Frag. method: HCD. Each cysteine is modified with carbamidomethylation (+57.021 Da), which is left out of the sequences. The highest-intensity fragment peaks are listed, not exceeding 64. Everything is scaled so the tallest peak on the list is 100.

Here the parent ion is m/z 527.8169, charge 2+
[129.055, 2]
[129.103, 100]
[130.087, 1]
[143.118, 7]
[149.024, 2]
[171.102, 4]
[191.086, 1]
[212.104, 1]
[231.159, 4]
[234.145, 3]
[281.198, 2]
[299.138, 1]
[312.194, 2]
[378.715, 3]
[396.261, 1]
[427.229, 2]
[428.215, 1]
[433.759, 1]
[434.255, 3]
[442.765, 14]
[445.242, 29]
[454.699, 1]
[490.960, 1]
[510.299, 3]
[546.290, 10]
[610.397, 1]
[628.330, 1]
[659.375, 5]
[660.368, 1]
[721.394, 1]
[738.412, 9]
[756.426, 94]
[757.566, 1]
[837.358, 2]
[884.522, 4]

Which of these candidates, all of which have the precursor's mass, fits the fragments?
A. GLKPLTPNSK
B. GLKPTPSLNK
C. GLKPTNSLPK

Option A. b and y ions matched: 10 for A, 6 for B and 6 for C.

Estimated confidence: almost certain, 99%
Labelled peaks: {"y2": 234.145, "y4": 445.242, "y5": 546.290, "y6": 659.375, "y7": 756.426, "y7++": 378.715, "y8": 884.522, "y8++": 442.765, "b4": 396.261, "b6": 610.397, "y1-H2O": 129.103, "y1-NH3": 130.087, "y4-H2O": 427.229, "y4-NH3": 428.215, "y7-H2O": 738.412, "y8-H2O++": 433.759, "y8-NH3++": 434.255, "b3-H2O": 281.198, "a2": 143.118, "int. PN": 212.104, "int. PNS": 299.138, "int. PLT": 312.194}